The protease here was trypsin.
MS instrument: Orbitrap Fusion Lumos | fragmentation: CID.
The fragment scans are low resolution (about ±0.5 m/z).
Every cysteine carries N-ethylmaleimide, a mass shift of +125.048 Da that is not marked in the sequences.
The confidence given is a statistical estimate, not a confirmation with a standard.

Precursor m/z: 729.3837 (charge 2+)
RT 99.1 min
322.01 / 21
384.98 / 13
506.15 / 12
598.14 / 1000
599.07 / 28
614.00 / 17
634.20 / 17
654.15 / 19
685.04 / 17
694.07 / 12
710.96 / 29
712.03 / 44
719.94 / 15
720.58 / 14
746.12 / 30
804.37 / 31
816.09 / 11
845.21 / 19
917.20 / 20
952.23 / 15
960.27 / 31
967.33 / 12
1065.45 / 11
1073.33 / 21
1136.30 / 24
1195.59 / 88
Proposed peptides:
#1 YVPMYGIQIAFR, 99%
Mods: none | Formula: C70H104N16O16S | Calculated mass: 1456.7537 Da | Precursor mass error: -0.6 ppm | Explained intensity: 78% | Cleavages seen: 7 of 11 | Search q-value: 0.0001
Peak identities: {"322.01": "y2", "506.15": "y4", "598.14": "y10^2", "634.20": "y5", "710.96": "b6", "804.37": "y7", "1065.45": "b9", "1136.30": "b10", "1195.59": "y10"}